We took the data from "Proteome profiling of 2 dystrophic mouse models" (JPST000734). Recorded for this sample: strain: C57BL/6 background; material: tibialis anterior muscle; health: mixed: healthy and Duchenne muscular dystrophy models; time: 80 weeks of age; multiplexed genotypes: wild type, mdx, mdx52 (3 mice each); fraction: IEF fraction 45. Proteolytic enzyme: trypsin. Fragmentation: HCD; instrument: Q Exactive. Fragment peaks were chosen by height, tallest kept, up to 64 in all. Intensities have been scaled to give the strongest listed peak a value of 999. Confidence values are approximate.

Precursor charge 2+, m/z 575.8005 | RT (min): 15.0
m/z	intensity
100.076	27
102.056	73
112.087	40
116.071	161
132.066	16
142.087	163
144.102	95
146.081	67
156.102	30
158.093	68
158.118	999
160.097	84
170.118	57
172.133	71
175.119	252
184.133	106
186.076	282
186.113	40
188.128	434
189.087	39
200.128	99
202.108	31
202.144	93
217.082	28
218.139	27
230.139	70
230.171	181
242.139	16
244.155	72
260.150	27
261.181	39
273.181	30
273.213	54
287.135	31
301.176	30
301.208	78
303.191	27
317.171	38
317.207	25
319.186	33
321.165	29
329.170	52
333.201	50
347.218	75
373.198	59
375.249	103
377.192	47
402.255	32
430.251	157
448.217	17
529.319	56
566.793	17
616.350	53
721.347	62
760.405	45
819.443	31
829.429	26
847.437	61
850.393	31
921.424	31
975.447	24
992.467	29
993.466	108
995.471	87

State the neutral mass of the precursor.
From (m/z − 1.00728) × 2 we get 1149.586 Da.

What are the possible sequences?
[TMT6plex]-AEVSSGSER, 99%

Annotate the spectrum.
- 175.12: y1
- 230.17: cleaved tag
- 430.25: b2
- 301.21: b1
- 102.06: immonium E
- 158.09: y1-17
- 721.35: y7
- 847.44: b7
- 529.32: b3
- 273.21: a1
- 616.35: b4
- 760.41: b6
- 112.09: immonium R-17
- 402.26: a2
- 287.14: y2-17
- 819.44: a7
- 850.39: y8
- 829.43: b7-18
- 566.79: p-18^2
- 448.22: y4

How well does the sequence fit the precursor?
Calculated m/z 575.7987 implies an error of +3.1 ppm.

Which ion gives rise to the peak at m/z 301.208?
m/z 301.208 is assigned as b1, that is, the first residue (A), charge 1+.

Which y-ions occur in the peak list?
y1, y4, y7 and y8.